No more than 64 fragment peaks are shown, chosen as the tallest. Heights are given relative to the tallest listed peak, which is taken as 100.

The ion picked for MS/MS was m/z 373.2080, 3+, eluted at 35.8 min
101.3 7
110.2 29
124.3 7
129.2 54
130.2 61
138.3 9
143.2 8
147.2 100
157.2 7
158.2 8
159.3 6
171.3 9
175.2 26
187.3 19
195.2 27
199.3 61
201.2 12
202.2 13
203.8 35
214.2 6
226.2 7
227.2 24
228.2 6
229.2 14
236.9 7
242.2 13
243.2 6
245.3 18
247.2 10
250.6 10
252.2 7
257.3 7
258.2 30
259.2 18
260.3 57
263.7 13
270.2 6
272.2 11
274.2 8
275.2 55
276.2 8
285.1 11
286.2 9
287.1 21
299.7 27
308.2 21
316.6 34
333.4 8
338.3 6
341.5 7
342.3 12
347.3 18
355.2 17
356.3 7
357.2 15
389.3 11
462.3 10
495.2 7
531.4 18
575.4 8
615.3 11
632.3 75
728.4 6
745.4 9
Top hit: HHNQDLIIK
Probability correct: 65%
Not ruled out: HHNQDIIIK (confidence 30%)
Observed mass: 1116.602 Da
Peak labels under the best match: 110.2 imm H, 129.2 y1-H2O, 138.3 b2(2+), 147.2 y1, 187.3 y3(2+), 195.2 b3(2+), 242.2 y2-H2O, 247.2 a2, 257.3 b2-H2O, 260.3 y2, 275.2 b2, 287.1 b7(3+), 316.6 b5(2+), 389.3 b3, 632.3 b5, 728.4 b6-NH3, 745.4 b6

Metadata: Sample conditions: organism: Salmonella enterica serovar Typhimurium; material: cells; medium: M9CA medium with glucose. Enzymatic digestion was performed using trypsin. The spectra were recorded on Orbitrap Fusion Lumos. Low-resolution MS/MS; allow 0.5 m/z on fragment masses.